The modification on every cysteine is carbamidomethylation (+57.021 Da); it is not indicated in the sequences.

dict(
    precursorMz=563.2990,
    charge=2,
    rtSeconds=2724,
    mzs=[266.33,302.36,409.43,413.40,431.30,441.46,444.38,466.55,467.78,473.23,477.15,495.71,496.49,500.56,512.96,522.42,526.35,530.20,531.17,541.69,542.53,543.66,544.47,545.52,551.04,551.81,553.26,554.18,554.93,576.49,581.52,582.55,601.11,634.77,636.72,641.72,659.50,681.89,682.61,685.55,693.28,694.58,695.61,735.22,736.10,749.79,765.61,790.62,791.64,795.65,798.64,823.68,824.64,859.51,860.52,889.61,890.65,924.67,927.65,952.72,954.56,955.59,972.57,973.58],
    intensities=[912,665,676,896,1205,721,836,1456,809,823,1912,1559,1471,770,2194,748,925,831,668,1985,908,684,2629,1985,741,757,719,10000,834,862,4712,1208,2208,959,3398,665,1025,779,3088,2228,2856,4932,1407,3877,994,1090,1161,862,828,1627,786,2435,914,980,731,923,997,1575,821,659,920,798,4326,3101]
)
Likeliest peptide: SNELWTEIK(+6.02) (leaning, 75%); alternatively anything else (doubtful, 25%)
Precursor neutral mass: 1124.583 Da
Interpreted peaks:
m/z 554.18: parent-H2O^2+
m/z 682.61: y5
m/z 795.65: y6
m/z 924.67: y7
m/z 496.49: y4
m/z 266.33: y2
m/z 444.38: b4
m/z 860.52: b7

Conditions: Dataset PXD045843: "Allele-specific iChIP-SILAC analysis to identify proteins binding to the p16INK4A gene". The sample derives from Homo sapiens. Sample details: strain: HCT116; material: cells; treatment: anti-FLAG immunoprecipitation (iChIP of p16INK4A locus). The protease here was trypsin. Spectra from LTQ Orbitrap Velos, fragmentation method CID. Low-resolution MS/MS; allow 0.5 m/z on fragment masses.